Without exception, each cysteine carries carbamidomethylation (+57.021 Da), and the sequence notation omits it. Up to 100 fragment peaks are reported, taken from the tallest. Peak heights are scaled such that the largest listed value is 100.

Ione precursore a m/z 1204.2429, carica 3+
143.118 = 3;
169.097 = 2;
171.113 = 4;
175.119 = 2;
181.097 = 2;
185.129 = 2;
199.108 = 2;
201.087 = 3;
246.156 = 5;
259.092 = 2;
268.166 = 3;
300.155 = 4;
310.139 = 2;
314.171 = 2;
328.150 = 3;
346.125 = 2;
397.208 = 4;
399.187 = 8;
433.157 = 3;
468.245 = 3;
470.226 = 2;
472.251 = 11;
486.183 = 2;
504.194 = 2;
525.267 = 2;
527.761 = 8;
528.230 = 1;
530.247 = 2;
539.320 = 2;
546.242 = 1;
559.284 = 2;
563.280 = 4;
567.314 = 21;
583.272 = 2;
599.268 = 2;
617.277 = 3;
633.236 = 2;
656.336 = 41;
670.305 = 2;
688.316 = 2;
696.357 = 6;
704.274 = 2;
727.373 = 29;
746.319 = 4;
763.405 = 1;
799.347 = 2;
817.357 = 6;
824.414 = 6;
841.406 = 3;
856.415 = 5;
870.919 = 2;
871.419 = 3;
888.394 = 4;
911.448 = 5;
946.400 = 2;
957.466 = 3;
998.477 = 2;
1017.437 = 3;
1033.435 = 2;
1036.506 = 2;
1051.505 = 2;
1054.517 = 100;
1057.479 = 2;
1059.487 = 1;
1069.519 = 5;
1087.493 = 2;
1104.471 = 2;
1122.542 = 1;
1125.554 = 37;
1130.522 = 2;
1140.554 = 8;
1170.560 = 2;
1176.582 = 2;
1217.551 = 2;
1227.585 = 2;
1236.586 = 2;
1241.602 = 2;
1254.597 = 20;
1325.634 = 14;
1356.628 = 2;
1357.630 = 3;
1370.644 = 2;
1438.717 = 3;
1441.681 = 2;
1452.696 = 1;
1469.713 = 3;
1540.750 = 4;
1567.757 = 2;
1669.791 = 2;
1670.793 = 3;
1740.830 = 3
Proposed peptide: GLEPAVEQSSAASELAEASSEELAEAPTEAPSPEAR 99%
PTMs: none
Formula: C150H240N40O63
Theoretical neutral mass: 3609.6806 Da
Cleavages seen: 31 of 35
Observed mass: 3609.707 Da
Interpreted peaks: a2 = 143.12, int PA = 169.10, b2 = 171.11, y1 = 175.12, int PT-H2O = 181.10, int LA = 185.13, int PT = 199.11, int AE = 201.09, y2 = 246.16, int EE = 259.09, int PAV = 268.17, b3 = 300.16, int PTE-H2O = 310.14, int ELA = 314.17, int PTE = 328.15, int SEE = 346.13, b4 = 397.21, int EAPT = 399.19, int SSEE = 433.16, b5 = 468.25, y9-H2O++ = 470.23, y4 = 472.25, int PAVEQ = 525.27, y10++ = 527.76, a6 = 539.32, y5 = 559.28, y11++ = 563.28, b6 = 567.31, int PTEAPS = 583.27, y6 = 656.34, b7 = 696.36, y7 = 727.37, b8 = 824.41, y8 = 856.42, b9 = 911.45, y9 = 957.47, b10 = 998.48, y10-H2O = 1036.51, b11-H2O = 1051.51, y10 = 1054.52, b11 = 1069.52, b12-H2O = 1122.54, y11 = 1125.55, b12 = 1140.55, b13 = 1227.59, y12-H2O = 1236.59, y12 = 1254.60, y13 = 1325.63, b14 = 1356.63, b14 M+1 = 1357.63, y14 = 1438.72, b15-NH3 = 1452.70, b15 = 1469.71, b16 = 1540.75, y15 = 1567.76, b17 = 1669.79, b17 M+1 = 1670.79, b18 = 1740.83

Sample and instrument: The material is from Homo sapiens. U2OS cells expressing lysine-deficient SUMO (K0-SUMO); SUMO-conjugated proteins purified, digested with Lys-C, SUMO-modified peptides enriched, measured unfractionated and in fractions F0-F6 on a Q Exactive HF. Sample conditions: strain: U2OS; material: cells; extract: SUMO-modified peptides enriched; method: Q Exactive HF, fractionated; fraction: fraction 2. Fragmentation type: HCD.